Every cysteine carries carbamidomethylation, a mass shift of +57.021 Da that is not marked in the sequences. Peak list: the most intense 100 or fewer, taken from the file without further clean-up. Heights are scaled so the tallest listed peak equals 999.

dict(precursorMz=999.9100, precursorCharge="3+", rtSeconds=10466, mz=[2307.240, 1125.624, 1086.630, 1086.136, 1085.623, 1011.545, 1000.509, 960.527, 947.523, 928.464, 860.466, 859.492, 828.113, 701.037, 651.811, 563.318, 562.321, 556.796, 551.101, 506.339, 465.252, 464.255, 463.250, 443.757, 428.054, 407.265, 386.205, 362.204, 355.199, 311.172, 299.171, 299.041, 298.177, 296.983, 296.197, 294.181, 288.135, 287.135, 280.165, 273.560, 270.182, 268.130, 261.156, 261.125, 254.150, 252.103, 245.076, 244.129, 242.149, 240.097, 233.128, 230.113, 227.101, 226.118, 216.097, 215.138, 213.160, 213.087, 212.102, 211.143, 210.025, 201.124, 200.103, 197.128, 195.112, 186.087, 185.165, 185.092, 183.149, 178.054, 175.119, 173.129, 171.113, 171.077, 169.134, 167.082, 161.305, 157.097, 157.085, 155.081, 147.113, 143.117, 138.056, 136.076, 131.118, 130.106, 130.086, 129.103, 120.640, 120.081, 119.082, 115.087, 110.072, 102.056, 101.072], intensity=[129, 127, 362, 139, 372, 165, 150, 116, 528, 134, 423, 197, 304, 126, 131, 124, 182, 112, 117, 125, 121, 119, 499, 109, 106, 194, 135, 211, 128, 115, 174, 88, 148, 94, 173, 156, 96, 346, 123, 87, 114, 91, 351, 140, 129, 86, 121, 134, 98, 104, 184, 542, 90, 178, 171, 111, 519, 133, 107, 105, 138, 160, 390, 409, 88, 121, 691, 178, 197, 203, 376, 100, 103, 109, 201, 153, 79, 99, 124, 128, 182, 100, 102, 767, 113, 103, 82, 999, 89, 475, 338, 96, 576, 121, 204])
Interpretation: VLTQGINTPPVLVHNQLVLTPSIVTTNK picked at isotope +1 - highly likely
Modified residues: none | Cleavages seen: 9 of 27 | Protein match: Msx2-interacting protein (SPEN, Q96T58) | Protein positions: 2931-2958 | Protein's organism: Homo sapiens
Marked peaks: y1-H2O 129.103, a2 185.165, immonium H 110.072, b2 213.160, y4 463.250, y20 2+ 1085.623, y2 261.156, internal TQG 287.135, y3 362.204, immonium Q 101.072, y8 859.492, internal PPVL 407.265, y1 147.113, y5 562.321, internal QGI 299.171, b3-H2O 296.197, internal PPV 294.181, internal PSI 298.177, internal GINT 386.205, y2-NH3 244.129, internal PSI-H2O 280.165, y4 isotope 464.255, y9 960.527, y1-H2O isotope 130.106, y1-NH3 130.086

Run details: The sample was taken from Homo sapiens. Recorded for this sample: material: peripheral blood mononuclear cells; treatment: untreated control; extract: nuclear proteins; method: Q Exactive LC-MS/MS. The proteins were cleaved with trypsin. The fragmentation method was HCD.